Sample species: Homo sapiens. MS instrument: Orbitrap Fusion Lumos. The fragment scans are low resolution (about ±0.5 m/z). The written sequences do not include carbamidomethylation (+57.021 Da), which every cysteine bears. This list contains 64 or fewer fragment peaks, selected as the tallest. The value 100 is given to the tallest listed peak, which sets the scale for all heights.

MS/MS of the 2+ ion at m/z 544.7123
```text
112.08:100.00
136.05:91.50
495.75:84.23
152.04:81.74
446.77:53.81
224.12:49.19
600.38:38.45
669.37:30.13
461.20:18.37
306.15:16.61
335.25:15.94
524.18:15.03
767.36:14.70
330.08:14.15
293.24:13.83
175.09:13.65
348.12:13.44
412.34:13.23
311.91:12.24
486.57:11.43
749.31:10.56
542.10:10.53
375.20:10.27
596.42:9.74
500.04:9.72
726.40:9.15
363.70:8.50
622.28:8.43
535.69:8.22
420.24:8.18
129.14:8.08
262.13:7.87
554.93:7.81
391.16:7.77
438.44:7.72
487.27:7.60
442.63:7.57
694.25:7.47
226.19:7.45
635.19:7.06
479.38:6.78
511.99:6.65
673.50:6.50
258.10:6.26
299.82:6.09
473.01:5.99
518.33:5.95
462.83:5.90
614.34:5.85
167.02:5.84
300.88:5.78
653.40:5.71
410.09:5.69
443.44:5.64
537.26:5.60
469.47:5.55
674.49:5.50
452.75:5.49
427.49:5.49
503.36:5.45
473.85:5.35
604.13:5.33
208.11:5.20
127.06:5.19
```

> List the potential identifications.
- S[Phospho]PGS[Phospho]PQLSR (prob. 0.99)

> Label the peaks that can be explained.
175.09 y1
262.13 y2
375.20 y3
503.36 y4
600.38 y5
767.36 y6
669.37 y6-H3PO4
749.31 y6-H2O
335.25 y6-H3PO4²⁺
726.40 y7-H3PO4
363.70 y7-H3PO4²⁺
167.02 b2-H3PO4
224.12 b3-H3PO4
391.16 b4-H3PO4
495.75 precursor-H3PO4²⁺
535.69 precursor-H2O²⁺

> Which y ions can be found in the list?
y1, y2, y3, y4, y5 and y6.

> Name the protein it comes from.
Synapsin-3 (SYN3, O14994), residues 481 to 489.

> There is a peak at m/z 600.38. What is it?
Ion y5 is the peak at m/z 600.38: the last 5 residues (PQLSR), charge 1+.